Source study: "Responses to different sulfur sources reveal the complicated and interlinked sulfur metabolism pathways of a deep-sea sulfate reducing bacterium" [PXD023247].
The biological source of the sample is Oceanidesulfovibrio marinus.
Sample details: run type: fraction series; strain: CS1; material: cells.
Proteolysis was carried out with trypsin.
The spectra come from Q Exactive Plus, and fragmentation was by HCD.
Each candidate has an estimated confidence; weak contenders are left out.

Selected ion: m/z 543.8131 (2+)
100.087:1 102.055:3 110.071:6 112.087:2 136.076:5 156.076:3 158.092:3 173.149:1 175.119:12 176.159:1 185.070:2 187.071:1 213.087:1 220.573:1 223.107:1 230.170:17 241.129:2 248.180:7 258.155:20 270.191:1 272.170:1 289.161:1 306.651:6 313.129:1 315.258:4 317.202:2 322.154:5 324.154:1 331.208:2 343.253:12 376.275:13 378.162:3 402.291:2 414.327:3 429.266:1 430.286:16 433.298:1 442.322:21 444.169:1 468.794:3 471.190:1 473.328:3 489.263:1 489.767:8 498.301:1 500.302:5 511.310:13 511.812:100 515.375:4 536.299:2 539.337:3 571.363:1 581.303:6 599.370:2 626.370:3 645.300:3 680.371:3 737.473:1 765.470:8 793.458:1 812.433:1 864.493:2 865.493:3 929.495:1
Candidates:
1) (+229.16)-LVPPEM(+15.99)R (0.95)
Chemical formula: C45[13C]4H84N11[15N]O13S
Calculated monoisotopic mass: 1085.6106 Da
Precursor error: +1.0 ppm
Share of listed intensity explained: 60%
Backbone bonds with an ion: 4 of 6
Protein match: Uncharacterized protein (DQK91_09205, A0A6P1ZHL9)
Position in protein: 121-127
Species: Oceanidesulfovibrio marinus
Neutral mass: 1085.612 Da
Residues the ladder does not order: P3-E5
Peak labels: 175.119: y1, 322.154: y2, 645.300: y5, 343.253: b1, 442.322: b2, 765.470: b5, 158.092: y1-NH3, 258.155: y2-CH4SO, 581.303: y5-CH4SO, 680.371: y6-CH4SO, 315.258: a1, 414.327: a2, 737.473: a5, 511.812: precursor-CH4SO²⁺, 102.055: immonium E, 112.087: immonium R-NH3, 230.170: tag ion